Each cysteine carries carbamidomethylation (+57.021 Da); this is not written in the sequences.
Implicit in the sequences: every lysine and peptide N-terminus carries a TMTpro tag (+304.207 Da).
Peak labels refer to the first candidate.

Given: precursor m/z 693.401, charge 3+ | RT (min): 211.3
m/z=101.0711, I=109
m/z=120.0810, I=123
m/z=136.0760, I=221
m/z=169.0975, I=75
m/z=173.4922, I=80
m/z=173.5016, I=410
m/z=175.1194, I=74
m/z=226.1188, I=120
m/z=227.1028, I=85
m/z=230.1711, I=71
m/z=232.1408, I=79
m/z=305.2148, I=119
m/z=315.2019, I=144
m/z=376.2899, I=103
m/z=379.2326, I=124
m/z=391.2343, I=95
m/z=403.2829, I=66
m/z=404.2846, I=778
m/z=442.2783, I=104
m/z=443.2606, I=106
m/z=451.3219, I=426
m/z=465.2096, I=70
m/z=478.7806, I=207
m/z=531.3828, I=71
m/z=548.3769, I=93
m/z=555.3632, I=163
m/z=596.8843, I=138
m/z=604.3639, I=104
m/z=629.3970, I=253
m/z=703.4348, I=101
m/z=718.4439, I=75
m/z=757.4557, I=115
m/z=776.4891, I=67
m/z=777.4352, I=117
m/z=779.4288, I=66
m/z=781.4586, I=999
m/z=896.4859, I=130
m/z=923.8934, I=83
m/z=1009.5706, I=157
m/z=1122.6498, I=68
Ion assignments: 175.1194 (y1 +R), 442.2783 (y4 +PAV), 555.3632 (y5 +L), 781.4586 (y7 +PE), 391.2343 (y7(2+)), 896.4859 (y8 +D), 1009.5706 (y9 +L), 1122.6498 (y10 +I), 404.2846 (b1 +V), 629.3970 (b3 +PQ), 757.4557 (b4 +Q), 376.2899 (a1), 169.0975 (internal PA), 226.1188 (internal PQ), 227.1028 (internal PE), 101.0711 (Imm-Q), 305.2148 (intact tag)
Candidate peptides:
* VPQQQAILDPELPAVR [firm, 99%]
Chemical formula: C87[13C]7H157N23[15N]2O27
Calculated mass: 2077.1856 Da
From protein: Cyclic GMP-AMP synthase (Cgas, Q8C6L5)
Location: 93-108
Taxon: Mus musculus
Observed mass: 2077.181 Da
Residues the ladder does not order: P2-Q3, Q5-A6, P10-E11, P13-V15

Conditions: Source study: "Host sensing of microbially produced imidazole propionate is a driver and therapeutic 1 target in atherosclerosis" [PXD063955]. Derived from Mus musculus. Proteolysis: trypsin. Note that the data were acquired on Orbitrap Fusion with HCD fragmentation.